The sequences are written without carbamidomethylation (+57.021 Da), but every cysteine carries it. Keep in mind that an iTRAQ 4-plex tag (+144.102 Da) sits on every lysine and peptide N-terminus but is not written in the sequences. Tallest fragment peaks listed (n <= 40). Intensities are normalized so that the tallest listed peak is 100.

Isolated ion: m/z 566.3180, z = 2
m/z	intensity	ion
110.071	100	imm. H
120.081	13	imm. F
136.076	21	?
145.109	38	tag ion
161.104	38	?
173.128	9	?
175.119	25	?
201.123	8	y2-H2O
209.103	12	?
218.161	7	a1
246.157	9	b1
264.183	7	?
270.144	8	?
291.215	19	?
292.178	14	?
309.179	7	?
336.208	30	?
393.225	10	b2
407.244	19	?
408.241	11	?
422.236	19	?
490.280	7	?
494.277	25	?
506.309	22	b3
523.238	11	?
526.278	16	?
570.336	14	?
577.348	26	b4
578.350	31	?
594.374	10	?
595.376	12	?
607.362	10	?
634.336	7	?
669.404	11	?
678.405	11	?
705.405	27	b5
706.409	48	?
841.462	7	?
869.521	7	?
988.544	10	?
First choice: TFLAQHASL 95%
PTMs: only the fixed ones
Molecular formula: C49[13C]3H82N13[15N]O14
Theoretical neutral mass: 1130.6206 Da
Share of listed intensity explained: 35%
Protein: Transcription and mRNA export factor ENY2 (Eny2, Q9JIX0)
Neutral mass: 1130.621 Da

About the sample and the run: The material is from Mus musculus. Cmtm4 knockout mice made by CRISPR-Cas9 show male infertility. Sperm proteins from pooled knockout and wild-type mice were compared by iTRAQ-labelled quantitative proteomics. Experimental condition: material: sperm; itraq mix: Cmtm4 knockout and wild type. Proteolysis was carried out with trypsin. The mass spectrometer used for acquisition was Q Exactive.